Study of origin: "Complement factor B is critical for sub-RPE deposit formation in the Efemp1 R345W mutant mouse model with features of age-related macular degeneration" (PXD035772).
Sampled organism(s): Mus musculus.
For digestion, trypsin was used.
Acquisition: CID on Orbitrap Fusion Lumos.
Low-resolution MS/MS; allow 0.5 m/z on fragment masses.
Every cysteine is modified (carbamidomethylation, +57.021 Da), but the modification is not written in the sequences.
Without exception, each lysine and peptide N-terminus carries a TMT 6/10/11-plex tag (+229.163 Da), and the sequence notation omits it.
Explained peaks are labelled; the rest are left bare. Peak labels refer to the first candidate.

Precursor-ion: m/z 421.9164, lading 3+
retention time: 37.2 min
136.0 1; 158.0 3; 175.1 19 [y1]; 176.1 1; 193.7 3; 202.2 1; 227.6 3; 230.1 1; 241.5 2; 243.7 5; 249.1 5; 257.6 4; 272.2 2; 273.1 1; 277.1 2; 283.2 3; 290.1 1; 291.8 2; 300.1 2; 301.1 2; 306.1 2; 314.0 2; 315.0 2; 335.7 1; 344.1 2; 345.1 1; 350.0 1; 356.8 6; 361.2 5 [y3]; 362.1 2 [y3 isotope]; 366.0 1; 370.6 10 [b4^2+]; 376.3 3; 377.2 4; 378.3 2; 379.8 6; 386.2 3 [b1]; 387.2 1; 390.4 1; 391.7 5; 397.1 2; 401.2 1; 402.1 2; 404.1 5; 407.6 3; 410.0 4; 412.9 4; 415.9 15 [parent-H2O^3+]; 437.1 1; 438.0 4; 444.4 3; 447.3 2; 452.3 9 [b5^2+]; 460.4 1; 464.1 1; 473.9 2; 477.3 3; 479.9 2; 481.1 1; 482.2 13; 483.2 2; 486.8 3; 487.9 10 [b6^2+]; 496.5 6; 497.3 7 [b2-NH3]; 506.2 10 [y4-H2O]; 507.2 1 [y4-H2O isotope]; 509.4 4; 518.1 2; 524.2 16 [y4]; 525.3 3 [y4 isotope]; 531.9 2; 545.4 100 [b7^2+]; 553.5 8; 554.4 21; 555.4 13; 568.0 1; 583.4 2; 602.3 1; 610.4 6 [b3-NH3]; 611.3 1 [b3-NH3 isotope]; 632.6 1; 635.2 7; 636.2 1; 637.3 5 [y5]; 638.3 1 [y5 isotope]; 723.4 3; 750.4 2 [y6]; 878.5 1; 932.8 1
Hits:
* RQILYADR - very strong
Precursor mass error: -1.9 ppm; Matched intensity: 50%; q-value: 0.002; Organism: Mus musculus; Neutral mass: 1262.727 Da; Order taken from the database: none